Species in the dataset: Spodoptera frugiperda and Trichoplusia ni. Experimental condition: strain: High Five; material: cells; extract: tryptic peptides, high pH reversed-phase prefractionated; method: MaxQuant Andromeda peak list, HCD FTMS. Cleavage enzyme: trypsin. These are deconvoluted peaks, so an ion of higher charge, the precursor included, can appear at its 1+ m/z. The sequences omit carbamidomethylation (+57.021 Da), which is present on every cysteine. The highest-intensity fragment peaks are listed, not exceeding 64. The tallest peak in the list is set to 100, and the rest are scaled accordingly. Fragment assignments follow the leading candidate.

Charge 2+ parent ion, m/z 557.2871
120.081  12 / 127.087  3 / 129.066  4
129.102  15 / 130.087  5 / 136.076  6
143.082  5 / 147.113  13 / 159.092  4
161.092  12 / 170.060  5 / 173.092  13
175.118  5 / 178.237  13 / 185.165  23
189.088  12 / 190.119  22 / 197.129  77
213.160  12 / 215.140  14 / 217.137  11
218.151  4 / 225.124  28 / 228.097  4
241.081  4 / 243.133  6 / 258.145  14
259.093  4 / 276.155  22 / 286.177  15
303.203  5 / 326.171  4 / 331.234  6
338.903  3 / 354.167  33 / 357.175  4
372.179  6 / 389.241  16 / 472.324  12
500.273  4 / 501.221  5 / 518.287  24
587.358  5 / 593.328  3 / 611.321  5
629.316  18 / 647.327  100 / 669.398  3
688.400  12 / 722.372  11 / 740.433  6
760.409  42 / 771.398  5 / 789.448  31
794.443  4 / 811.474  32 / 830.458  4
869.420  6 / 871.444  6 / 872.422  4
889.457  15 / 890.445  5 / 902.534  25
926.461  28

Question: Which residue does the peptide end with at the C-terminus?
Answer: K, that is, lysine.

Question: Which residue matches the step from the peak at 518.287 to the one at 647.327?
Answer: With a residue mass of 129.043, glutamate (E) matches the gap of 129.040.

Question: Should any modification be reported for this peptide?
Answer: Yes, this peptide carries cyclisation to pyroglutamate on the N-terminus.

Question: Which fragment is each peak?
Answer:
ion	m/z
y1-H2O	129.102
y1-NH3	130.087
y1	147.113
a2	197.129
int. IE-CO	215.140
b2	225.124
int. EE-H2O	241.081
int. IE	243.133
y2-H2O	258.145
int. EE	259.093
y2	276.155
a3	326.171
b3	354.167
int. EIE	372.179
y3	389.241
y4-H2O	500.273
int. EIEE	501.221
y4	518.287
y5-H2O	629.316
y5	647.327
y6	760.409
y7-H2O	871.444
y7-NH3	872.422
y7	889.457

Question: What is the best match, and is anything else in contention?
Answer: [Gln->pyro-Glu]-QIEIEEIEK (almost certain, 99%)

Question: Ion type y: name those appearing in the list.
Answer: y1, y2, y3, y4, y5, y6 and y7.